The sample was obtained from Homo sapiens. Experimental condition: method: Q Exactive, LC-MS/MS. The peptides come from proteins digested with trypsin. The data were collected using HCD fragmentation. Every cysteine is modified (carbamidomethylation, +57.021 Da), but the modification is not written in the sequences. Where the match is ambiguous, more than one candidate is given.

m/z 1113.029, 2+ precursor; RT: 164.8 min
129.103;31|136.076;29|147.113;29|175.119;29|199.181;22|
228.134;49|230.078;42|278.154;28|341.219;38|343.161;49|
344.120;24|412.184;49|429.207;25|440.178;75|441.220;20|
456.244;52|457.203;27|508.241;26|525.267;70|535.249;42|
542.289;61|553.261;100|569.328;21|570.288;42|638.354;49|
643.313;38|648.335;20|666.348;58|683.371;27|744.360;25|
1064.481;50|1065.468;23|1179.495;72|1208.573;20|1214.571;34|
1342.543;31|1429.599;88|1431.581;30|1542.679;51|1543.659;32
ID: LNDGGLLLSYN[Deamidated]GNSYTTYMK (95%)
Mods: deamidation on N11
Chemical formula: C98H149N23O34S
Matched intensity: 61%
From protein: Acetyl-CoA carboxylase 2 (ACACB, O00763)
Organism: Homo sapiens
Residues the ladder does not order: L1-N2, S9-Y10, G12-Y15
Labelled peaks: 129.103 y1-H2O; 136.076 imm. Y; 147.113 y1; 228.134 b2; 230.078 int(ND); 278.154 y2; 341.219 int(GGLL); 343.161 b3; 344.120 int(NDGG); 429.207 a5; 440.178 b5-NH3; 441.220 y3; 457.203 b5; 553.261 b6-NH3; 570.288 b6; 643.313 y5; 666.348 b7-NH3; 683.371 b7; 1064.481 y9; 1179.495 y10; 1429.599 y12; 1542.679 y13